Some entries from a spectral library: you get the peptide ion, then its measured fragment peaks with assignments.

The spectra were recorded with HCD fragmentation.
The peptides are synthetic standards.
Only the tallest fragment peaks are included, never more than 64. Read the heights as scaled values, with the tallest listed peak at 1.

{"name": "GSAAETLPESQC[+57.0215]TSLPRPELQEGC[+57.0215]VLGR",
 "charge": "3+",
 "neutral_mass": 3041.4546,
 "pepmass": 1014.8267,
 "peaks": [[1207.092, 1.000, "y21(2+)"], [198.087, 0.354, "b3-18"], [1094.032, 0.230, "y19(2+)"], [661.343, 0.229, "y6"], [175.119, 0.204, "y1"], [1257.625, 0.190, "y11"], [1493.754, 0.187, "y13-17"], [1198.577, 0.165, "y21-17(2+)"], [201.087, 0.141, "internal AE"], [216.098, 0.140, "b3"], [227.103, 0.139, "internal PE"], [755.894, 0.132, "y13(2+)"], [1314.146, 0.128, "y23(2+)"], [284.123, 0.126, "internal AET-18"], [1263.626, 0.111, "y22(2+)"], [287.134, 0.109, "b4"], [199.108, 0.102, "internal PE-28"], [284.159, 0.101], [856.450, 0.098], [499.212, 0.097, "b6-18"], [442.195, 0.096, "internal PESQ"], [986.487, 0.095, "y17(2+)"], [314.132, 0.094, "internal PES"], [1031.525, 0.093, "y9"], [213.087, 0.091], [812.435, 0.080, "y14(2+)"], [302.133, 0.080, "internal AET"], [370.169, 0.079], [1051.022, 0.077, "y18(2+) M+1"], [1158.560, 0.074, "y20(2+)"], [299.134, 0.071], [266.149, 0.071], [484.246, 0.070], [483.253, 0.068], [1162.076, 0.067], [187.143, 0.066], [232.139, 0.065, "y2"], [481.202, 0.062], [272.123, 0.062, "internal AAE"], [143.080, 0.062, "internal AA"], [1185.084, 0.061], [327.129, 0.060], [906.971, 0.060], [424.181, 0.059], [259.138, 0.057, "a4"], [612.293, 0.057, "b7-18"], [355.197, 0.056], [129.101, 0.055], [1198.077, 0.055, "y21-18(2+)"], [158.092, 0.052, "y1-17"], [395.193, 0.052], [173.091, 0.051, "internal AE-28"], [281.122, 0.050], [269.122, 0.049, "b4-18"], [410.165, 0.048], [326.169, 0.047], [1050.513, 0.047, "y18(2+)"], [169.132, 0.047], [195.075, 0.046], [398.166, 0.046, "b5-18"], [1451.757, 0.046], [907.487, 0.046], [855.949, 0.045, "y15(2+)"], [1378.658, 0.045, "y24(2+)"]]}
Certainty: 0.99

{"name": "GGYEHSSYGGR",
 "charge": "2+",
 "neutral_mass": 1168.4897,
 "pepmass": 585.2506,
 "peaks": [[626.287, 1.000, "y6"], [763.346, 0.679, "y7"], [382.177, 0.604, "y7(2+)"], [136.075, 0.514, "imm. Y"], [576.244, 0.366, "parent-18(2+)"], [539.257, 0.365, "y5"], [110.071, 0.207, "imm. H"], [544.213, 0.207, "b5"], [373.171, 0.205, "y7-18(2+)"], [892.389, 0.205, "y8"], [516.219, 0.191, "a5"], [278.113, 0.185, "b3"], [437.691, 0.169, "y8-18(2+)"], [446.698, 0.145, "y8(2+)"], [528.229, 0.139, "y9(2+)"], [452.225, 0.114, "y4"], [289.161, 0.104, "y3"], [267.108, 0.085, "internal EH"], [556.740, 0.085, "y10(2+)"], [631.244, 0.082, "b6"], [567.240, 0.072], [428.688, 0.065], [874.378, 0.060, "y8-18"], [293.112, 0.059, "internal YE"], [175.118, 0.055, "y1"], [608.280, 0.054, "y6-18"], [499.192, 0.049], [225.098, 0.049, "internal HS"], [745.336, 0.049, "y7-18"], [379.160, 0.045, "a4"], [249.096, 0.044, "internal EH-18"], [510.709, 0.037], [519.224, 0.037, "y9-18(2+)"], [407.154, 0.036, "b4"], [603.249, 0.036, "a6"], [158.091, 0.036, "y1-17"], [547.735, 0.035, "y10-18(2+)"], [718.273, 0.032, "b7"], [265.116, 0.031, "internal YE-28"], [272.134, 0.030, "y3-17"], [429.184, 0.030], [364.165, 0.028], [207.087, 0.028, "internal HS-18"], [746.325, 0.028, "y7-17"], [570.744, 0.027], [700.273, 0.027, "b7-18"], [430.168, 0.026, "internal YEH"], [232.139, 0.025, "y2"], [853.349, 0.024, "a8"], [863.333, 0.024, "b8-18"], [995.380, 0.022, "b10"], [435.201, 0.022, "y4-17"], [613.231, 0.021, "b6-18"], [370.148, 0.019], [1055.461, 0.019, "y9"], [150.066, 0.019], [336.131, 0.019], [221.102, 0.019], [510.214, 0.018], [112.086, 0.018, "imm. R-17"], [881.332, 0.018, "b8"], [233.091, 0.018], [609.273, 0.017], [561.735, 0.017]]}
Certainty: 0.99

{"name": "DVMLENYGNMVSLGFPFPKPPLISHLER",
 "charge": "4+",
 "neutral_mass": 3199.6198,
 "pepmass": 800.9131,
 "peaks": [[968.049, 1.000, "y17(2+)"], [765.945, 0.826, "y13(2+)"], [867.990, 0.688, "y15(2+)"], [346.143, 0.569, "b3"], [215.103, 0.433, "b2"], [1017.583, 0.382, "y18(2+)"], [187.108, 0.315, "a2"], [643.883, 0.248, "y11(2+)"], [1169.138, 0.244], [531.310, 0.241, "y9(2+)"], [924.534, 0.211, "y16(2+)"], [1168.663, 0.197], [1061.613, 0.194, "y9"], [839.481, 0.194, "y14(2+)"], [459.228, 0.181, "b4"], [226.155, 0.171, "internal PK"], [510.966, 0.150, "y13(3+)"], [120.081, 0.145, "imm. F"], [301.122, 0.130], [217.136, 0.122, "internal ML-28"], [588.271, 0.120, "b5"], [1083.105, 0.115, "y19(2+)"], [865.376, 0.103, "b7"], [245.131, 0.098, "internal ML"], [250.119, 0.096, "internal NY-28"], [915.148, 0.092, "y24(3+) M+1"], [645.702, 0.083, "y17(3+)"], [374.175, 0.081, "internal MLE"], [243.136, 0.073, "internal LE"], [303.112, 0.073, "internal GNM"], [871.797, 0.072, "y23(3+)"], [833.778, 0.072, "y22(3+)"], [1167.473, 0.072, "b10"], [953.181, 0.069], [779.429, 0.069, "y21(3+)"], [136.076, 0.066, "imm. Y"], [244.093, 0.066, "internal EN"], [278.114, 0.064, "internal NY"], [952.505, 0.061, "y25(3+)"], [357.177, 0.060, "internal LEN"], [747.887, 0.057], [1140.136, 0.057, "y20(2+)"], [679.062, 0.057], [717.424, 0.057, "y12(2+)"], [970.039, 0.056], [691.248, 0.055], [641.341, 0.053, "y5"], [947.169, 0.053], [996.524, 0.053], [1036.432, 0.053, "b9"], [335.135, 0.052, "internal NYG"], [795.417, 0.051], [702.312, 0.051, "b6"], [172.072, 0.051, "internal GN"], [559.988, 0.050, "y14(3+)"], [560.334, 0.049], [1250.179, 0.048, "y22(2+)"], [914.817, 0.047, "y24(3+)"], [903.462, 0.046], [129.102, 0.045], [1286.773, 0.045, "y11"], [685.284, 0.045, "b6-17"], [747.393, 0.045, "y26(4+)"], [908.814, 0.044]]}
Certainty: 0.99

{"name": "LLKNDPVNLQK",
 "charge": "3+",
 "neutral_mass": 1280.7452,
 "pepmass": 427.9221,
 "peaks": [[502.298, 1.000, "y4"], [129.102, 0.968, "y1-18"], [584.340, 0.728, "b5"], [698.419, 0.471, "y6"], [199.180, 0.465, "a2"], [258.144, 0.459, "y2-17"], [275.171, 0.361, "y2"], [358.172, 0.341, "internal KND"], [681.393, 0.335, "b6"], [257.160, 0.258, "y2-18"], [471.256, 0.254, "internal LKND"], [485.272, 0.233, "y4-17"], [455.223, 0.230, "internal KNDP"], [388.255, 0.224, "y3"], [200.139, 0.223, "internal NL-28"], [566.330, 0.213, "b5-18"], [147.113, 0.209, "y1"], [601.365, 0.209, "y5"], [292.673, 0.206, "b5(2+)"], [927.486, 0.200, "y8"], [528.295, 0.194, "y9(2+)"], [228.134, 0.179, "internal NL"], [356.192, 0.171, "internal NLQ"], [568.308, 0.165], [130.086, 0.155, "y1-17"], [577.297, 0.153], [341.201, 0.150, "b6(2+)"], [227.175, 0.149, "b2"], [311.172, 0.147, "internal PVN"], [240.134, 0.140], [638.388, 0.128], [340.160, 0.127], [349.712, 0.126, "y6(2+)"], [242.150, 0.121, "internal LQ"], [242.185, 0.114, "internal LK"], [469.314, 0.111, "b4"], [376.737, 0.105], [567.323, 0.104], [323.135, 0.102], [169.133, 0.100, "b3-18(2+)"], [509.272, 0.097], [637.367, 0.095], [526.299, 0.089], [576.805, 0.086], [116.071, 0.082], [239.150, 0.082], [115.087, 0.078], [136.076, 0.077], [813.445, 0.073, "y7"], [327.204, 0.072, "internal VNL"], [424.255, 0.071, "internal PVNL"], [295.138, 0.070], [131.118, 0.070], [519.786, 0.069, "y9-17(2+)"], [668.337, 0.068], [549.305, 0.067], [664.372, 0.066, "b6-17"], [341.148, 0.066], [332.687, 0.063, "b6-17(2+)"], [438.196, 0.063], [639.383, 0.062], [554.300, 0.059], [512.775, 0.058], [312.166, 0.057]]}
Certainty: 0.99

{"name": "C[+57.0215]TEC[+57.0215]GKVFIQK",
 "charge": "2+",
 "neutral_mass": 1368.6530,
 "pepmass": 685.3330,
 "peaks": [[129.102, 1.000, "y1-18"], [307.143, 0.872], [653.818, 0.748], [676.824, 0.710, "parent-17(2+)"], [644.822, 0.680], [147.113, 0.665, "y1"], [258.144, 0.577, "y2-17"], [1108.580, 0.547, "y9"], [979.534, 0.494, "y8"], [234.090, 0.478, "a2"], [278.098, 0.477], [257.159, 0.463, "y2-18"], [373.118, 0.441, "b3-18"], [643.816, 0.434], [262.085, 0.421, "b2"], [535.327, 0.371, "y4"], [275.170, 0.363, "y2"], [130.086, 0.353, "y1-17"], [653.310, 0.348], [819.507, 0.340, "y7"], [1095.501, 0.329, "b9"], [835.350, 0.322, "b7"], [677.344, 0.302], [244.075, 0.287, "b2-18"], [133.042, 0.275, "a1"], [1110.570, 0.272], [388.259, 0.265, "y3"], [175.118, 0.260], [219.115, 0.249], [171.076, 0.245], [676.322, 0.244, "parent-18(2+)"], [982.482, 0.223], [736.278, 0.214, "b6"], [189.069, 0.210], [240.134, 0.210], [652.828, 0.208], [869.427, 0.208], [610.062, 0.204], [277.103, 0.196], [1091.545, 0.195, "y9-17"], [973.715, 0.192], [637.329, 0.190], [261.156, 0.190], [276.099, 0.188], [664.343, 0.185], [620.822, 0.180], [909.440, 0.178], [435.220, 0.177], [603.274, 0.176, "b10-18(2+)"], [728.330, 0.176], [782.321, 0.173], [645.314, 0.172], [621.805, 0.172], [391.128, 0.165, "b3"], [101.071, 0.164, "imm. Q"], [634.393, 0.164, "y5"], [705.375, 0.162], [900.421, 0.162], [1346.551, 0.161], [996.435, 0.159], [251.842, 0.159], [667.311, 0.157], [1329.903, 0.155], [461.209, 0.153]]}
Certainty: 0.99